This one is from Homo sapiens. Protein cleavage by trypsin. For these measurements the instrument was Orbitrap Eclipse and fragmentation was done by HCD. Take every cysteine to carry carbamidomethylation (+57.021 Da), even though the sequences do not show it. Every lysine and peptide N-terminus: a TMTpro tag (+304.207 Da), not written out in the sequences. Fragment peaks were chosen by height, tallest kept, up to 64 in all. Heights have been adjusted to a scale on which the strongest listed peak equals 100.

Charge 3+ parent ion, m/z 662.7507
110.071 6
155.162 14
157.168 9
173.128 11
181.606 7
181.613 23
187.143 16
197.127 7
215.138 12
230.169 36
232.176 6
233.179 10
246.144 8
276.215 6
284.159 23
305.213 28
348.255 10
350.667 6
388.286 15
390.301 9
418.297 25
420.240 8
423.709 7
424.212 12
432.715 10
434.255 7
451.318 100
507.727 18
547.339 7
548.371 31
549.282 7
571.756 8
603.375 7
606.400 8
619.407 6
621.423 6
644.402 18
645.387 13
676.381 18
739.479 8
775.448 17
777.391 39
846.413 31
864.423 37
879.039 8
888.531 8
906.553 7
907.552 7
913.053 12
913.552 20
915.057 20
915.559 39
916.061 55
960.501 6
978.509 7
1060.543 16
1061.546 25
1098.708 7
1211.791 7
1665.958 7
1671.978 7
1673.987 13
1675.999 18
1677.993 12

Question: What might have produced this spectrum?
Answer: LEEVLTNKK (secure, 99%)

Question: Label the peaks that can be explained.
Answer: tag ion at 305.213 | a(1) at 390.301 | b(1) at 418.297 | y(1) at 451.318 | b(2) at 547.339 | y(5)++ at 606.400 | b(3) at 676.381 | b(4) at 775.448 | b(5) at 888.531 | y(4) at 1098.708 | y(5) at 1211.791

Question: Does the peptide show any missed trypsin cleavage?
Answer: missed=1; after K8.

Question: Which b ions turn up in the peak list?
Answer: b1, b2, b3, b4 and b5.